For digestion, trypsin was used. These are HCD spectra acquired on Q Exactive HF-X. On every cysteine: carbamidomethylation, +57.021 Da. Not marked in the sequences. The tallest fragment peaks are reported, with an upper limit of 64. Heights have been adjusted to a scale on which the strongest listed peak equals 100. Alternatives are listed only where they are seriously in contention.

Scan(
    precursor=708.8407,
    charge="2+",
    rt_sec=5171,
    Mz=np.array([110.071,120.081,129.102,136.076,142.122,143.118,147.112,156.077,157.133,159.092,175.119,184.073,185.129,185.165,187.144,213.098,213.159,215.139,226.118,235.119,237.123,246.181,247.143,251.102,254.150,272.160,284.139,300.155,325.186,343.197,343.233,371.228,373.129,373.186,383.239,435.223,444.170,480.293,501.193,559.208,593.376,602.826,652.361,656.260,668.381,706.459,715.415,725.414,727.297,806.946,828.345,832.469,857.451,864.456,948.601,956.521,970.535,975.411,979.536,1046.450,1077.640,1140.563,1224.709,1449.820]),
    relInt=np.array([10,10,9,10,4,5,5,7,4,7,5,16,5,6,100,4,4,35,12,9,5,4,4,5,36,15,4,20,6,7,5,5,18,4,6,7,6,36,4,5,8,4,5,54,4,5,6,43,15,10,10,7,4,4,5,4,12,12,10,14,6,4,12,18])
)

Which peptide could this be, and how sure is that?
{"GTLVAFTAPWCGH": "99%"}

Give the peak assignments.
656.260: y5; 254.150: b3-H2O; 373.129: y3; 727.297: y6; 272.160: b3; 1046.450: y9; 975.411: y8; 828.345: y7; 110.071: Imm-H; 120.081: Imm-F; 159.092: Imm-W; 156.077: y1; 444.170: int. PWC; 371.228: b4; 343.233: a4; 559.208: y4; 213.098: y2; 501.193: int. PWCG

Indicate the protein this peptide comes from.
protein disulfide-isomerase (A0A0F7SW28), residues 155 to 167.

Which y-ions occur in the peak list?
y1, y2, y3, y4, y5, y6, y7, y8 and y9.

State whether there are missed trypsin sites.
Missed cleavages: none.